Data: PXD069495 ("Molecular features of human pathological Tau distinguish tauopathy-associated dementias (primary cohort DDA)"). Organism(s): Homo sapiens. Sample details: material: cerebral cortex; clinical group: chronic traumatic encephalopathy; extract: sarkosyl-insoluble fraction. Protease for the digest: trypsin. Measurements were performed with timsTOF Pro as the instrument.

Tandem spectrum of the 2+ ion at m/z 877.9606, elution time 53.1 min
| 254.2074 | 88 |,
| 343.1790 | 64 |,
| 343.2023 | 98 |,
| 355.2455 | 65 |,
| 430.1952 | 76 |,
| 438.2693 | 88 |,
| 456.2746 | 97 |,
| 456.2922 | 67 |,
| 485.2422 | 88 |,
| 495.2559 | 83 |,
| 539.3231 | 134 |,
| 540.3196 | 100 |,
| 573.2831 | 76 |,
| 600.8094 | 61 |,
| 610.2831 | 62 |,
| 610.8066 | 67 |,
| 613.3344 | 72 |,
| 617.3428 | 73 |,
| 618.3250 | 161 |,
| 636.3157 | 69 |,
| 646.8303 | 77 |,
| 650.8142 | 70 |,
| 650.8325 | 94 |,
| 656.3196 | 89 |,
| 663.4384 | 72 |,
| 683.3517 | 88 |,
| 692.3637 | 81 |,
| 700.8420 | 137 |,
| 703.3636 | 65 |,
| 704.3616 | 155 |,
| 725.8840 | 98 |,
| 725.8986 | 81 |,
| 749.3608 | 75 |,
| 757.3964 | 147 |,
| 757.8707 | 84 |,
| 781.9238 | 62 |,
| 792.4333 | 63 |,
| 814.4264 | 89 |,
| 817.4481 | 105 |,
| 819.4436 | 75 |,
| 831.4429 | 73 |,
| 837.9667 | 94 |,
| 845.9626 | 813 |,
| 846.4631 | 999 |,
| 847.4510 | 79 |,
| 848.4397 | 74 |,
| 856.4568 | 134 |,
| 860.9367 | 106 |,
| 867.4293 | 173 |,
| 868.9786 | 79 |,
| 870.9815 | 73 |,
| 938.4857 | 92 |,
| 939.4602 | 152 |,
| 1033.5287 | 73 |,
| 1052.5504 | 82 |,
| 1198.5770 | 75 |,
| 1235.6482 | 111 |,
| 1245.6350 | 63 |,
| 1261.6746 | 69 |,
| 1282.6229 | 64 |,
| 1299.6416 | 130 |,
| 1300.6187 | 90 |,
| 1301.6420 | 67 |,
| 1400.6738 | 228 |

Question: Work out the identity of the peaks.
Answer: 495.2559 is y5, 610.2831 is y6, 867.4293 is y8, 938.4857 is y9, 1198.5770 is y11, 1299.6416 is y12, 1400.6738 is y13, 700.8420 is y13^2+, 757.3964 is y14^2+, 456.2746 is b5, 704.3616 is b7, 817.4481 is b8, 749.3608 is y7-17, 1033.5287 is y10-18, 1282.6229 is y12-17, 438.2693 is b5-18, 539.3231 is b6-18, 845.9626 is p-64^2+, 846.4631 is p-64^2+ M+1

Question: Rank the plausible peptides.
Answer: GAILTTM[Oxidation]LATRN[Deamidated]FSGGK - 0.95

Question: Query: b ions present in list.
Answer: b5, b7 and b8.